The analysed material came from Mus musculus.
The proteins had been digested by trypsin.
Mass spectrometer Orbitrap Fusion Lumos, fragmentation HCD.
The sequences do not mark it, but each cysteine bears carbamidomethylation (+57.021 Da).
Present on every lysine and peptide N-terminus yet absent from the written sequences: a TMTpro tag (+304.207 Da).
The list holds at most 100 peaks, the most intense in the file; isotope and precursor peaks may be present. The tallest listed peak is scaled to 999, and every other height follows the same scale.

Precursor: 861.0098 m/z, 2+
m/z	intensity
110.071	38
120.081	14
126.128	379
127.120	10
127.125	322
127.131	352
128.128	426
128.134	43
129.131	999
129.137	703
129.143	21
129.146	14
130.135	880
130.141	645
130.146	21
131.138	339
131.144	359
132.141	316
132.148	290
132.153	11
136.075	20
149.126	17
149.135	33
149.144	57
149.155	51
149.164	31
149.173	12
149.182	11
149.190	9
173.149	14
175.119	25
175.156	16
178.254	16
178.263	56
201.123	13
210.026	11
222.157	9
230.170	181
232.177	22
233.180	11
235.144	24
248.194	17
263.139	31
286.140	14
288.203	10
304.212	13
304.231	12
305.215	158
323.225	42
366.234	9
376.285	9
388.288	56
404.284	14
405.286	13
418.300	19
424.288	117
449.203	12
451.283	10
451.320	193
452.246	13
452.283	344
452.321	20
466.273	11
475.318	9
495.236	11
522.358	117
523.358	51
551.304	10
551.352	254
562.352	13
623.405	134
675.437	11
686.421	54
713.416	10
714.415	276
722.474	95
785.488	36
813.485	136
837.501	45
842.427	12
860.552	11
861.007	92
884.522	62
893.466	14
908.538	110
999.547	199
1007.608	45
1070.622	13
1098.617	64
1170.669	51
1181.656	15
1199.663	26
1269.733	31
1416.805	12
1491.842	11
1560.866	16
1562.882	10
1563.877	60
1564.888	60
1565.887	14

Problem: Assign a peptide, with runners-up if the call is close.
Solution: FVYVADVTAK, probability 99%

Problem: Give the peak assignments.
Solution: Imm-F = 120.081, reporter = 126.128, reporter = 127.120, reporter = 127.125, reporter = 127.131, reporter = 128.128, reporter = 128.134, reporter = 129.131, reporter = 129.137, reporter = 129.143, reporter = 129.146, reporter = 130.135, reporter = 130.141, reporter = 130.146, reporter = 131.138, reporter = 131.144, reporter = 132.141, reporter = 132.148, reporter = 132.153, Imm-Y = 136.075, internal-VT = 201.123, internal-VY-CO = 235.144, internal-VY = 263.139, internal-VAD = 286.140, intact tag = 305.215, a1+ = 424.288, internal-YVAD = 449.203, y1+ = 451.320, b1+ = 452.283, y1+ isotope = 452.321, y2+ = 522.358, y2+ isotope = 523.358, b2+ = 551.352, y3+ = 623.405, a3+ = 686.421, b3+ = 714.415, y4+ = 722.474, a4+ = 785.488, b4+ = 813.485, y5+ = 837.501, precursor++ = 861.007, b5+ = 884.522, y6+ = 908.538, b6+ = 999.547, y7+ = 1007.608, a7+ = 1070.622, b7+ = 1098.617, y8+ = 1170.669, b8-H2O+ = 1181.656, b8+ = 1199.663, y9+ = 1269.733

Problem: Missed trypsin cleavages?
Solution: Missed cleavages: none.